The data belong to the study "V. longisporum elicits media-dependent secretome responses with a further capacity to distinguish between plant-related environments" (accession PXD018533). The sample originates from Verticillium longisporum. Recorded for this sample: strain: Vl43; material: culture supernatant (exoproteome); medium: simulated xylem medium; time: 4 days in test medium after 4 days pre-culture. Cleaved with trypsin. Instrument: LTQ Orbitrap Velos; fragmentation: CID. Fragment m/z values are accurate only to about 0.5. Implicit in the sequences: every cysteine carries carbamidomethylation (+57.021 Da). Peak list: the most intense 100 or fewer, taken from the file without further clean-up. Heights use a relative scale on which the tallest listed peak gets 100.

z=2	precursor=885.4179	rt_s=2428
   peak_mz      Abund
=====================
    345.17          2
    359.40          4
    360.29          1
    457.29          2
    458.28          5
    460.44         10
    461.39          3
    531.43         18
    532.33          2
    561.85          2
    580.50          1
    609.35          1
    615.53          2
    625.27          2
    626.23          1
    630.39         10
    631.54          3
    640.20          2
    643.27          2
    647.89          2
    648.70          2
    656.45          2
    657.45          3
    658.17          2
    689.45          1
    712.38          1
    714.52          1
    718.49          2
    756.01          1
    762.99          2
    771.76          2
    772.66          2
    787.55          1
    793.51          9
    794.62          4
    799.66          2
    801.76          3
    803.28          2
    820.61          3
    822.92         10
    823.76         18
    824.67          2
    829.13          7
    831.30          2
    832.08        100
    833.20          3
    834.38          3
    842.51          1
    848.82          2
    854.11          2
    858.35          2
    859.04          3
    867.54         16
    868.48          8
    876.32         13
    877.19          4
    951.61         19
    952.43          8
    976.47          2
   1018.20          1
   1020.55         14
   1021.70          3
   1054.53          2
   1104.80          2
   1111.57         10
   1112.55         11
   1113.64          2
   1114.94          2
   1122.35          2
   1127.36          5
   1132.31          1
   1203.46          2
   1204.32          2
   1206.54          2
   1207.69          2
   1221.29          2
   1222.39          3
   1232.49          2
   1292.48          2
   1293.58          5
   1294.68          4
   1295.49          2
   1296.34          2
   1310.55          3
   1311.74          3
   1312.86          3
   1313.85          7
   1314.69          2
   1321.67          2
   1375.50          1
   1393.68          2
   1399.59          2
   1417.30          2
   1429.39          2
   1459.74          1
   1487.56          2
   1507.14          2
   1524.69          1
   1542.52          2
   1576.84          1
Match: LNGGDW(ox)CGTYVATIAR [55%]
Annotated peaks: y3+ = 359.40; y3+ M+1 = 360.29; y4+ = 460.44; y4+ M+1 = 461.39; y5+ = 531.43; y5+ M+1 = 532.33; y6+ = 630.39; y6+ M+1 = 631.54; y11++ = 657.45; y7+ = 793.51; y7+ M+1 = 794.62; y15++ = 829.13; b8+ = 876.32; b8+ M+1 = 877.19; y9+ = 951.61; y9+ M+1 = 952.43; y10+ = 1111.57; a10+ = 1112.55; b12-NH3+ = 1293.58; b12-NH3+ M+1 = 1294.68; b12+ = 1310.55; b12+ M+1 = 1311.74; y11+ = 1313.85; y11+ M+1 = 1314.69